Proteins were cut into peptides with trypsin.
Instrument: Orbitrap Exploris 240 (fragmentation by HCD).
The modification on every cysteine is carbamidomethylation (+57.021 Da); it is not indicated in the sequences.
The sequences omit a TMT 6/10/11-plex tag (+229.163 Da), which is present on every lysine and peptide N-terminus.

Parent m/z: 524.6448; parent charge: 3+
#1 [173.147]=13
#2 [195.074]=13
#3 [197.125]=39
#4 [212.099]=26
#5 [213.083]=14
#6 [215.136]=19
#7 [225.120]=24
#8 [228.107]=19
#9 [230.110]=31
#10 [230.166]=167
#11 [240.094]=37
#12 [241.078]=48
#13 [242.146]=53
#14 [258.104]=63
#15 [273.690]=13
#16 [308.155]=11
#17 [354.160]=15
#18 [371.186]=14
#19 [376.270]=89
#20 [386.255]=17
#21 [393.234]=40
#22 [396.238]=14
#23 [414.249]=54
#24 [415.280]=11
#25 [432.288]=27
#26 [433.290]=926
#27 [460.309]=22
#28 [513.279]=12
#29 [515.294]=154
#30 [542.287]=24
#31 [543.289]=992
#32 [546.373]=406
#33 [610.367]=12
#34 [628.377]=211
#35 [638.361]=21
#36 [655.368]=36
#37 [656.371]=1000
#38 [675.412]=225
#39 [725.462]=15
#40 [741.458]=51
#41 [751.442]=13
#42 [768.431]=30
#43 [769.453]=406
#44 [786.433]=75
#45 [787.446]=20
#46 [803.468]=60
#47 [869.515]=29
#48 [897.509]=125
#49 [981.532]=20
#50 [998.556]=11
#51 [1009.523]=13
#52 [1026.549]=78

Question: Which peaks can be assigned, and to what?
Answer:
376.270 y1
433.290 y2
546.373 y3
273.690 y3++
675.412 y4
803.468 y5
415.280 y2-H2O
393.234 y5-H2O++
655.368 b5-NH3
230.110 internal-QE-CO
240.094 internal-QE-H2O
258.104 internal-QE
371.186 internal-QEL
230.166 tag ion

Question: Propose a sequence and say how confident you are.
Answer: GARTGPQELGK
Estimated probability: 0.90

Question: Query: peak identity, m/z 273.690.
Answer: m/z 273.690: y3++, the last 3 residues (LGK), charge 2+.

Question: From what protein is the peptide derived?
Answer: DNA repair protein XRCC1 (Xrcc1, Q60596), residues 308 to 318.

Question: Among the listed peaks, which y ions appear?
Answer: y1, y2, y3, y4 and y5.

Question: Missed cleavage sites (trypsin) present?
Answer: 1 skipped, after R3.